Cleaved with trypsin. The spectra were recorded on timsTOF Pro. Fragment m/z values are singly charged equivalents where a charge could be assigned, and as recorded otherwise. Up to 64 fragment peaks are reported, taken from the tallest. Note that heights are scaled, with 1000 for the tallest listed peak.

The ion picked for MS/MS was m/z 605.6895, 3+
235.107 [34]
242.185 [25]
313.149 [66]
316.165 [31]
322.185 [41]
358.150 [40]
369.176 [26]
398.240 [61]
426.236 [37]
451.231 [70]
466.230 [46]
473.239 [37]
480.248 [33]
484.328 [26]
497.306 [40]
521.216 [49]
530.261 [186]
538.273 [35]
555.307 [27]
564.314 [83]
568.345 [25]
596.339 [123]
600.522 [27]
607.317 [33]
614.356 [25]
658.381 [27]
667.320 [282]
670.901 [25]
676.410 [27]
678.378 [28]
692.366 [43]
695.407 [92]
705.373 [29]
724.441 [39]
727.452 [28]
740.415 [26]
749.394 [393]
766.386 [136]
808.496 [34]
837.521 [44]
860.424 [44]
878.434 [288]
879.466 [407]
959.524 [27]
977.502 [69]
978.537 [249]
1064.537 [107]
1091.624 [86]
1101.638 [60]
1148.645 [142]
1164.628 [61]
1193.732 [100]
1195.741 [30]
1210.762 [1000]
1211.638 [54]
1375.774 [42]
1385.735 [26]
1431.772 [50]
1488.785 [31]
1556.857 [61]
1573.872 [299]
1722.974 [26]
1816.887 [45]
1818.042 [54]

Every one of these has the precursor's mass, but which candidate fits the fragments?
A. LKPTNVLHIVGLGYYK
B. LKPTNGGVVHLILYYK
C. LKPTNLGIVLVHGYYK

The answer is LKPTNLGIVLVHGYYK, option C. b and y ions with a match: 5 for A, 4 for B and 13 for C.

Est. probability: 99%
Annotation: {"y3": 473.239, "y4": 530.261, "y5": 667.320, "y6": 766.386, "y7": 879.466, "y8": 978.537, "y9": 1091.624, "y10": 1148.645, "y12": 1375.774, "y14": 1573.872, "b2": 242.185, "b7": 724.441, "b8": 837.521, "y14-NH3": 1556.857, "int. PTN": 313.149, "int. HGY": 358.150, "int. NLGI": 398.240, "int. PTNL": 426.236, "int. HGYY": 521.216, "int. PTNLGI": 596.339}